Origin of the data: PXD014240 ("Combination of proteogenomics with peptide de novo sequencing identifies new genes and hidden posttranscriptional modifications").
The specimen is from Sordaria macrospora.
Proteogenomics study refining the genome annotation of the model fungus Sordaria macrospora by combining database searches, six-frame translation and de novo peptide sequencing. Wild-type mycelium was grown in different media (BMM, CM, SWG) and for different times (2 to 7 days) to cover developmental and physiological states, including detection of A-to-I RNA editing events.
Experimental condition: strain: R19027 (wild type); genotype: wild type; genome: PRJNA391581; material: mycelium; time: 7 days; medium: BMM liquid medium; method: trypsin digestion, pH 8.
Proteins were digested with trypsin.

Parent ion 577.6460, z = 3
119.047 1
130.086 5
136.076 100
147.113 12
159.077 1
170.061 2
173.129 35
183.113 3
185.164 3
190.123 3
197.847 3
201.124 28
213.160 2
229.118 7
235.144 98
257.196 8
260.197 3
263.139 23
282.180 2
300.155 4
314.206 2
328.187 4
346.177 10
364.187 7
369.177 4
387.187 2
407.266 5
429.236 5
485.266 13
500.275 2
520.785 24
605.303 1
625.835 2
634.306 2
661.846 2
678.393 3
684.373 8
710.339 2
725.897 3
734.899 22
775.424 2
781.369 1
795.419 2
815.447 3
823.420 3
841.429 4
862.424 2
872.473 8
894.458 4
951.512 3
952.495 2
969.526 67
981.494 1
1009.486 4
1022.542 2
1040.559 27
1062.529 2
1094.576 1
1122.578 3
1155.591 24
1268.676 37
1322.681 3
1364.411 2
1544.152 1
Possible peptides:
1. YVTVIDAPGHRDFIK: 0.99
Theoretical neutral mass: 1729.9152 Da
Bond coverage: 12 of 14
Source protein: Elongation factor 1-alpha (TEF, Q09069)
Assigned peaks: y1-17 130.086 | immonium Y 136.076 | y1 147.113 | VT-28 internal 173.129 | VT-18 internal 183.113 | VI-28 internal 185.164 | VT internal 201.124 | VI internal 213.160 | ID internal 229.118 | a2 235.144 | y2 260.197 | b2 263.139 | IDA internal 300.155 | TVI internal 314.206 | VID internal 328.187 | b3-18 346.177 | b3 364.187 | y3 407.266 | TVID internal 429.236 | y8(2+) 485.266 | y9(2+) 520.785 | y11-18(2+) 625.835 | y5 678.393 | y12(2+) 684.373 | PGHRDF internal 710.339 | y13-18(2+) 725.897 | y13(2+) 734.899 | y14-18(2+) 775.424 | y6 815.447 | y7 872.473 | y8-18 951.512 | y8-17 952.495 | y8 969.526 | y9 1040.559 | y10 1155.591 | y11 1268.676